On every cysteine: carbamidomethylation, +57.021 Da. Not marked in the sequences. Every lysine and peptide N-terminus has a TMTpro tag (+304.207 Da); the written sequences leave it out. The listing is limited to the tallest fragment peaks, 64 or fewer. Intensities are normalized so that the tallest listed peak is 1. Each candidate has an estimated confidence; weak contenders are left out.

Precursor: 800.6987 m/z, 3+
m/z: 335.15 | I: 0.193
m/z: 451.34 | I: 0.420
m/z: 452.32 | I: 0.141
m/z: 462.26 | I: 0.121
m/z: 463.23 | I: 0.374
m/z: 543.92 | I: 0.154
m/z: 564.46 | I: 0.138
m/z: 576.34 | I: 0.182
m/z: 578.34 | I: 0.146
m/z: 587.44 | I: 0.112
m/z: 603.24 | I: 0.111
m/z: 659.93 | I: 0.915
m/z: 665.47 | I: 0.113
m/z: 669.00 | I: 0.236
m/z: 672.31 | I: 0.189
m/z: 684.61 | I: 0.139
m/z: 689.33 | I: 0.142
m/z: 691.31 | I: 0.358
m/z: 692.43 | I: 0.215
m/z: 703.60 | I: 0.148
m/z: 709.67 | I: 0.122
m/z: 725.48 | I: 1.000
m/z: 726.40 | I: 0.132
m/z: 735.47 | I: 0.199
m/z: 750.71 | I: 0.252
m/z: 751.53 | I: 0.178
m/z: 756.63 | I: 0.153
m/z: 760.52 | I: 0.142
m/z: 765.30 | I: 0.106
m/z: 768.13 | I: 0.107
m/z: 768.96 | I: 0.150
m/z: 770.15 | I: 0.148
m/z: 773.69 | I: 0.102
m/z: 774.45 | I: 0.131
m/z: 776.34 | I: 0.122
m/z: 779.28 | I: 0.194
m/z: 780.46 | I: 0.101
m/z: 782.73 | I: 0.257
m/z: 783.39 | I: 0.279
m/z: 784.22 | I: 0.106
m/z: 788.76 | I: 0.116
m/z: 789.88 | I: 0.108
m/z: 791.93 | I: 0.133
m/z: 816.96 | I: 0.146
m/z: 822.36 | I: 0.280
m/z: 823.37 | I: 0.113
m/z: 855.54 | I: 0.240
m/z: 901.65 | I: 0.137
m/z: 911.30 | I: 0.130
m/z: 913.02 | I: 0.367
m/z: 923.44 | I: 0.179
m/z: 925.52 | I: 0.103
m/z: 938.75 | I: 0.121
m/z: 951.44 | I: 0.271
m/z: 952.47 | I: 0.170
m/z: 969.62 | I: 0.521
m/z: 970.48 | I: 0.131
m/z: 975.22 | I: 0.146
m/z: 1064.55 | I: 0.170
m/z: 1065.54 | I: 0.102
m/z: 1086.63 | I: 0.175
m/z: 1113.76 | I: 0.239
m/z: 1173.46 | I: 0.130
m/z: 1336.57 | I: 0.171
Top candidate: EDPNYYSYLEMDLQCR
Certainty: confident, 99%
Calculated mass: 2399.0734 Da | Precursor mass error: +0.3 ppm | Intensity explained: 51% | Source protein: Plexin-B2 (PLXNB2, O15031) | Organism: Homo sapiens | Order not shown by the fragments: E1-N4
Fragment assignments:
m/z: 335.15 | I: 0.193 (y2)
m/z: 451.34 | I: 0.420 (unassigned)
m/z: 452.32 | I: 0.141 (unassigned)
m/z: 462.26 | I: 0.121 (unassigned)
m/z: 463.23 | I: 0.374 (y3)
m/z: 543.92 | I: 0.154 (unassigned)
m/z: 564.46 | I: 0.138 (unassigned)
m/z: 576.34 | I: 0.182 (y4)
m/z: 578.34 | I: 0.146 (unassigned)
m/z: 587.44 | I: 0.112 (unassigned)
m/z: 603.24 | I: 0.111 (unassigned)
m/z: 659.93 | I: 0.915 (b8-H2O++)
m/z: 665.47 | I: 0.113 (unassigned)
m/z: 669.00 | I: 0.236 (b8++)
m/z: 672.31 | I: 0.189 (unassigned)
m/z: 684.61 | I: 0.139 (unassigned)
m/z: 689.33 | I: 0.142 (unassigned)
m/z: 691.31 | I: 0.358 (y5)
m/z: 692.43 | I: 0.215 (unassigned)
m/z: 703.60 | I: 0.148 (unassigned)
m/z: 709.67 | I: 0.122 (unassigned)
m/z: 725.48 | I: 1.000 (b9++)
m/z: 726.40 | I: 0.132 (unassigned)
m/z: 735.47 | I: 0.199 (unassigned)
m/z: 750.71 | I: 0.252 (unassigned)
m/z: 751.53 | I: 0.178 (unassigned)
m/z: 756.63 | I: 0.153 (unassigned)
m/z: 760.52 | I: 0.142 (b4)
m/z: 765.30 | I: 0.106 (unassigned)
m/z: 768.13 | I: 0.107 (unassigned)
m/z: 768.96 | I: 0.150 (unassigned)
m/z: 770.15 | I: 0.148 (unassigned)
m/z: 773.69 | I: 0.102 (unassigned)
m/z: 774.45 | I: 0.131 (unassigned)
m/z: 776.34 | I: 0.122 (unassigned)
m/z: 779.28 | I: 0.194 (unassigned)
m/z: 780.46 | I: 0.101 (unassigned)
m/z: 782.73 | I: 0.257 (unassigned)
m/z: 783.39 | I: 0.279 (unassigned)
m/z: 784.22 | I: 0.106 (unassigned)
m/z: 788.76 | I: 0.116 (unassigned)
m/z: 789.88 | I: 0.108 (unassigned)
m/z: 791.93 | I: 0.133 (unassigned)
m/z: 816.96 | I: 0.146 (unassigned)
m/z: 822.36 | I: 0.280 (y6)
m/z: 823.37 | I: 0.113 (y6 13C)
m/z: 855.54 | I: 0.240 (b11++)
m/z: 901.65 | I: 0.137 (unassigned)
m/z: 911.30 | I: 0.130 (unassigned)
m/z: 913.02 | I: 0.367 (b12++)
m/z: 923.44 | I: 0.179 (b5)
m/z: 925.52 | I: 0.103 (unassigned)
m/z: 938.75 | I: 0.121 (unassigned)
m/z: 951.44 | I: 0.271 (y7)
m/z: 952.47 | I: 0.170 (y7 13C)
m/z: 969.62 | I: 0.521 (b13++)
m/z: 970.48 | I: 0.131 (unassigned)
m/z: 975.22 | I: 0.146 (unassigned)
m/z: 1064.55 | I: 0.170 (y8)
m/z: 1065.54 | I: 0.102 (y8 13C)
m/z: 1086.63 | I: 0.175 (b6)
m/z: 1113.76 | I: 0.239 (b15++)
m/z: 1173.46 | I: 0.130 (b7)
m/z: 1336.57 | I: 0.171 (b8)

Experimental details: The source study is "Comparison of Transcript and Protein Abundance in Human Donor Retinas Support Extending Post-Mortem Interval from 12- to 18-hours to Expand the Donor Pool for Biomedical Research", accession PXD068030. The analysed material came from Homo sapiens. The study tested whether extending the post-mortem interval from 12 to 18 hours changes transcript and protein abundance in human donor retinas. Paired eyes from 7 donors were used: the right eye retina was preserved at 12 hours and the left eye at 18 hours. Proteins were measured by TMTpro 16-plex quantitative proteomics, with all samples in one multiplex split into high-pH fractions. The sample: material: retina (macular punch inferior to fovea); mixed in multiplex: post-mortem interval 12 h and 18 h, 7 donors; fraction: high pH fraction 21% acetonitrile. The digesting enzyme was trypsin. Instrument = Orbitrap Eclipse; fragmentation = CID. Low-resolution MS/MS; allow 0.5 m/z on fragment masses.